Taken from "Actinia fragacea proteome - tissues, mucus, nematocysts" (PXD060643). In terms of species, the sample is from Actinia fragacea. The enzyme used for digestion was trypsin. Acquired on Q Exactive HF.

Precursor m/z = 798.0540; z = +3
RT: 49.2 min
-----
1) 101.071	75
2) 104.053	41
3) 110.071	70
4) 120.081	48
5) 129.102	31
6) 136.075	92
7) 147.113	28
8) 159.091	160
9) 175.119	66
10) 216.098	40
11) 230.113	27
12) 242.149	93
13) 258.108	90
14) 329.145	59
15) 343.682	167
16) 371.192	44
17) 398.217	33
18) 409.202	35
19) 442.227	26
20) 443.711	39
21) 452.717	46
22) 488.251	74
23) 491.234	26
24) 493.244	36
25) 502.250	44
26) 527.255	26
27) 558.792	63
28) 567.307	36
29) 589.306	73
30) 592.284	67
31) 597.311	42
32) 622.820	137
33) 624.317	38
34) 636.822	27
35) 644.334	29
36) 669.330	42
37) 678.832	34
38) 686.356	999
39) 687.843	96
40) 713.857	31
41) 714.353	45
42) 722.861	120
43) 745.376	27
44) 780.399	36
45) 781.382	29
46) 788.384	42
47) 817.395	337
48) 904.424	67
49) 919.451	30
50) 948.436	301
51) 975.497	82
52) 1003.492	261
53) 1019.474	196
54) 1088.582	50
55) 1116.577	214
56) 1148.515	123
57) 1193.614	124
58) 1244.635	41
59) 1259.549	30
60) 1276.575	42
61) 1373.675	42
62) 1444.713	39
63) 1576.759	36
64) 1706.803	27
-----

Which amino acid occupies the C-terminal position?
R, that is, arginine.

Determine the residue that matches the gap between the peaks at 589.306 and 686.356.
Observed difference: 97.050. Matching residue: proline (P). Residue mass: 97.053.

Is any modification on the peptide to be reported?
No, nothing to report.

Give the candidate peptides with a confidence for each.
1. TGYNRPGASVLQEAMMPTANQR 99%

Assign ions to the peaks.
101.07 -> immonium Q; 104.05 -> immonium M; 136.08 -> immonium Y; 175.12 -> y1; 216.10 -> internal GAS; 230.11 -> internal QE-CO; 242.15 -> internal LQ; 258.11 -> internal QE; 329.15 -> internal QEA; 343.68 -> y6 2+; 371.19 -> internal LQE; 409.20 -> b8 2+; 442.23 -> internal LQEA; 443.71 -> b9-H2O 2+; 452.72 -> b9 2+; 491.23 -> internal GYNR; 493.24 -> b10-H2O 2+; 502.25 -> b10 2+; 558.79 -> b11 2+; 589.31 -> y5; 592.28 -> b5; 622.82 -> b12 2+; 669.33 -> y6-NH3; 678.83 -> b13-NH3 2+; 686.36 -> y6; 713.86 -> b14-H2O 2+; 714.35 -> b14-NH3 2+; 722.86 -> b14 2+; 788.38 -> b15 2+; 817.40 -> b8; 904.42 -> b9; 948.44 -> y8; 975.50 -> a10; 1003.49 -> b10; 1019.47 -> y9; 1088.58 -> a11; 1116.58 -> b11; 1148.52 -> y10; 1244.64 -> b12; 1259.55 -> y11-NH3; 1276.58 -> y11; 1373.68 -> b13; 1444.71 -> b14; 1706.80 -> b16

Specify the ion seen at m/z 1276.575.
The ion observed at m/z 1276.575 is y11. It represents the last 11 residues (QEAMMPTANQR), charge 1+.

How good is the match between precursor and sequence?
The error is -0.9 ppm, given a calculated m/z of 798.0547.

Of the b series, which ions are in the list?
b5, b8, b9, b10, b11, b12, b13, b14, b15 and b16.